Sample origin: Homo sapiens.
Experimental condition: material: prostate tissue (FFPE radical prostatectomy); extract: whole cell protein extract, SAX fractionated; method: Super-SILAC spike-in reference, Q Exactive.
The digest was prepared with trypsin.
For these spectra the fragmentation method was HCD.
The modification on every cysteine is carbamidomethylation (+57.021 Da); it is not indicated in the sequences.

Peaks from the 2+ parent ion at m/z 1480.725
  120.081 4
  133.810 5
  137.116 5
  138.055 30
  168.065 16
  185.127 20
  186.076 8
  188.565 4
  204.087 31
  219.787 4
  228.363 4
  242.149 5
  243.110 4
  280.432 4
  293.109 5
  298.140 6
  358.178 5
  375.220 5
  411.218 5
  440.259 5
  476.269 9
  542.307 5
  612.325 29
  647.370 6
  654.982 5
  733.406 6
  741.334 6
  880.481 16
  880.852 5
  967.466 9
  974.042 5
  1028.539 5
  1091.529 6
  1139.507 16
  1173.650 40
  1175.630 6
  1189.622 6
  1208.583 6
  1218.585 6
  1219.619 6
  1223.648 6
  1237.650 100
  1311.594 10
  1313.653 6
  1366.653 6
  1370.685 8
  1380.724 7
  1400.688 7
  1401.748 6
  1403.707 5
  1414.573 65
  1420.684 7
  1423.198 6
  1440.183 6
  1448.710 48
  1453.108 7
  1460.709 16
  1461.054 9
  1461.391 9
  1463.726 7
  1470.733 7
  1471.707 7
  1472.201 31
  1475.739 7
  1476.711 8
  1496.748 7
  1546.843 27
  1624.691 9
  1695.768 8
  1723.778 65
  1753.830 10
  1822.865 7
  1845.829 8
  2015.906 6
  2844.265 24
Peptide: DISILQCHGDCDPLVPLM[Oxidation]FGSLTVEK
Assignment confidence: fairly high, 90%
Elemental formula: C128H206N32O42S3 | Calculated monoisotopic mass: 2959.4130 Da | Matched intensity: 53% | Bond coverage: 11 of 25 | Source protein: Acyl-protein thioesterase 1 (LYPLA1, O75608) | Residues: 163-188 | Stretches of unproven order: S3-H8, G9-D10, C11-D12, P13-L14, P16-M18, G20-L22, V24-K26
Peak assignments:
120.08 imm. F
242.15 internal-LQ
298.14 b3-H2O
358.18 internal-PLM[Oxidation]
375.22 y3
411.22 b4-H2O
476.27 y4
733.41 y7
880.48 y8
967.47 b8
1139.51 b10
1173.65 y11-CH4SO
1219.62 y11-H2O
1237.65 y11
1366.65 y24^2
1414.57 b12
1423.20 y25^2
1448.71 precursor-CH4SO^2
1471.71 precursor-H2O^2
1472.20 precursor-NH3^2
1546.84 y14
1624.69 b14
1695.77 a15
1723.78 b15